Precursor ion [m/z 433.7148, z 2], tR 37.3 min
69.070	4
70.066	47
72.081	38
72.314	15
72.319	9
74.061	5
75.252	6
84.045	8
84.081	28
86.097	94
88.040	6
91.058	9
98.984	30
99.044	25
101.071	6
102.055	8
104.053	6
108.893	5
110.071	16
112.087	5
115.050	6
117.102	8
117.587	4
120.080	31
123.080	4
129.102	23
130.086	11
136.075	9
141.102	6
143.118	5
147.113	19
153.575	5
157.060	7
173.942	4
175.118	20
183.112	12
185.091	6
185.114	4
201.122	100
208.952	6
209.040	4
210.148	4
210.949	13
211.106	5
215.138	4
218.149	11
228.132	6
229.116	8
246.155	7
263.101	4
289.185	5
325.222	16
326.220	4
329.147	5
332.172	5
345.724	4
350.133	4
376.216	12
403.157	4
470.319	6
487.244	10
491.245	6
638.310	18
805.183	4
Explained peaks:
147.113: y1 +K
218.149: y2 +A
289.185: y3 +A
376.216: y4 +S
491.245: y5 +D
638.310: y6 +F
229.116: b2 +DL
129.102: y1-H2O
130.086: y1-NH3
211.106: b2-H2O
88.040: a1
201.122: a2
350.133: internal FDS
84.081: imm. K-NH3
86.097: imm. L/I
120.080: imm. F
Candidate peptides:
1. DLFDSAAK 99%
Mods: none; Monoisotopic mass: 865.4181 Da; Bonds covered: 6 of 7; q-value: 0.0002; Order not shown by the fragments: D1-L2

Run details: The biological source of the sample is Nitrospira moscoviensis. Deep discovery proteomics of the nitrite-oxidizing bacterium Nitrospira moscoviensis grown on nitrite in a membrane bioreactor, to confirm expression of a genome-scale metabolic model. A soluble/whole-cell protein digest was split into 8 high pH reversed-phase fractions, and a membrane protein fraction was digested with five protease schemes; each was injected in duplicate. Recorded for this sample: run type: fraction series; strain: M-1; genome: NZ_CP011801.1; material: cells; medium: NOB mineral salts medium with nitrite; setting: membrane bioreactor, steady state; extract: soluble protein fraction, high pH reversed-phase fractionated; fraction: high pH fraction 2. Protease for the digest: trypsin. Data were collected on Q Exactive.